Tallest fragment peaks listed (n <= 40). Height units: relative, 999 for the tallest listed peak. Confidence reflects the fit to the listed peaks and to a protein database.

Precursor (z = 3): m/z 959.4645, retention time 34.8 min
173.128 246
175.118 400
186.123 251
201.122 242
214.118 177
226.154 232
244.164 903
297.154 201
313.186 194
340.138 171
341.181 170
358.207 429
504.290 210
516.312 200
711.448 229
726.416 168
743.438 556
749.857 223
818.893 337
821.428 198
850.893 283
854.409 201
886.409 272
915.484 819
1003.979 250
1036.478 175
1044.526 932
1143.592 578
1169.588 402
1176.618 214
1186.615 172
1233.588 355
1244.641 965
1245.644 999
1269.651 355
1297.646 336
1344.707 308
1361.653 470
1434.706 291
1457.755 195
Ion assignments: 244.164 = y(2), 358.207 = y(3), 1176.618 = y(11), 504.290 = b(4), 821.428 = b(7), 1233.588 = b(11), 1361.653 = b(12), 749.857 = b(13)²⁺, 850.893 = b(14)²⁺, 886.409 = b(15)²⁺, 226.154 = y(2)-H2O, 341.181 = y(3)-NH3, 1169.588 = b(11)-CH4SO, 1297.646 = b(12)-CH4SO, 1434.706 = b(13)-CH4SO
Call: RLYAM[Oxidation]IGPEGEQHW[Oxidation]AIADFTSINPK
Estimated probability: 40%
Precursor neutral mass: 2875.372 Da

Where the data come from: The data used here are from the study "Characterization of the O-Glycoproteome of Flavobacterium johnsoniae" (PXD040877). Sample source (organism): Flavobacterium johnsoniae UW101. Sample conditions: strain: UW101; material: soluble fraction; extract: SDS-PAGE gel bands, trypsin digest. For digestion, trypsin was used. The mass spectrometer used for acquisition was Orbitrap Fusion Lumos.